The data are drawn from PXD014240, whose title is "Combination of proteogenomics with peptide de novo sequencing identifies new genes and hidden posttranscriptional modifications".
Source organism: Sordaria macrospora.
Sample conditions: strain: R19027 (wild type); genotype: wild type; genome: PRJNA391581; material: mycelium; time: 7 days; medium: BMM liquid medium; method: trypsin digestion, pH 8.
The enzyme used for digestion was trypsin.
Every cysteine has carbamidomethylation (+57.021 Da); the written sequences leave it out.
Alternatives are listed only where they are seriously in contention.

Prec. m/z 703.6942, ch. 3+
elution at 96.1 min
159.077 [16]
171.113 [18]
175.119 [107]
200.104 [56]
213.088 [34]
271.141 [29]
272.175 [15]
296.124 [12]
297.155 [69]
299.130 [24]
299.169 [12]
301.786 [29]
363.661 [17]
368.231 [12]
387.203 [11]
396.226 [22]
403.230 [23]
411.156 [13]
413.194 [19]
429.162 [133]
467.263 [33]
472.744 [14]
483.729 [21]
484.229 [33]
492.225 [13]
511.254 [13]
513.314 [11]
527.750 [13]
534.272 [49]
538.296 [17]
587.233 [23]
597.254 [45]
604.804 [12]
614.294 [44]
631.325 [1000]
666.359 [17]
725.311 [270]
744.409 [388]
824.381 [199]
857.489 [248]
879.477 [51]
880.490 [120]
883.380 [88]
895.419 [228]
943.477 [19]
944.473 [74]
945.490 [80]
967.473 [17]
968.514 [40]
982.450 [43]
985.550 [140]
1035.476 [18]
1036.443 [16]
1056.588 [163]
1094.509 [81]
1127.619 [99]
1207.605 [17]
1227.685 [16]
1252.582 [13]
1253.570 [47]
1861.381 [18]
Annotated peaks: 631.325 is y5 | 744.409 is y6 | 857.489 is y7 | 1056.588 is y9 | 985.550 is y8 | 429.162 is int PDTD | 175.119 is y1 | 1127.619 is y10 | 883.380 is b9 | 297.155 is int PAQ | 200.104 is int AQ | 534.272 is y4 | 597.254 is int PDTDPA | 614.294 is y5-NH3 | 982.450 is b10 | 213.088 is int PD | 467.263 is int PAQVA | 271.141 is int AAQ | 587.233 is b6 | 403.230 is y3 | 396.226 is int PAQV | 171.113 is int VA | 1035.476 is b11-H2O | 538.296 is int PAQVAA | 159.077 is b2 | 1252.582 is b13 | 299.169 is int AQV
Peptide candidates:
1. SAPDTDPAQVAAQIIPMLDR (0.99)
PTMs: none | Molecular formula: C90H149N25O31S | Calculated monoisotopic mass: 2108.0572 Da | Precursor mass error: +1.7 ppm | Species: Sordaria macrospora | Precursor neutral mass: 2108.061 Da